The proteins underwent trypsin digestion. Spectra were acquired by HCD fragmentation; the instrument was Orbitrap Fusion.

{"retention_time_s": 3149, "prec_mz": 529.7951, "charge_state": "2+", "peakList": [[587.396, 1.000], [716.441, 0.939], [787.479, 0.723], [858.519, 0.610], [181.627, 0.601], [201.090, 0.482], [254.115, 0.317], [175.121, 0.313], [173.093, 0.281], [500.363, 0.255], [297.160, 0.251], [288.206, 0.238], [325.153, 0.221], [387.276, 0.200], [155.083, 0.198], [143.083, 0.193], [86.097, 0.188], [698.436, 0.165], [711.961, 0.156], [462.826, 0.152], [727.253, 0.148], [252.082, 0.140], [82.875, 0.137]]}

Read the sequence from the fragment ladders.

Since the precursor at m/z 529.7951 has charge 2+, its neutral mass is 1057.576 Da.

Take water plus a proton (19.018) as the start and read the y series from the C-terminus:
y1 175.121: +156.103 = R
y2 288.206: +113.085 = L/I
y3 387.276: +99.070 = V
y4 500.363: +113.087 = L/I
y5 587.396: +87.033 = S
y6 716.441: +129.045 = E
y7 787.479: +71.038 = A
y8 858.519: +71.040 = A
The last y ion falls 200.06 short of MH+, which corresponds to a gap that could be A + E, or C + P

Together the steps give {200.06}AAESLVLR, with each open stretch written as its mass. Each L may be isoleucine.

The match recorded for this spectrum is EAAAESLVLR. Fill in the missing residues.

200.06 Da is EA, whose residues add up to 200.080.
The whole peptide comes to 1057.577 Da, against 1057.576 measured.

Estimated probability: 99%
Labelled peaks: 86.097 = imm(L/I); 143.083 = internal AA; 173.093 = a2; 175.121 = y1; 201.090 = b2; 254.115 = b3-H2O; 288.206 = y2; 325.153 = b4-H2O; 387.276 = y3; 500.363 = y4; 587.396 = y5; 698.436 = y6-H2O; 716.441 = y6; 787.479 = y7; 858.519 = y8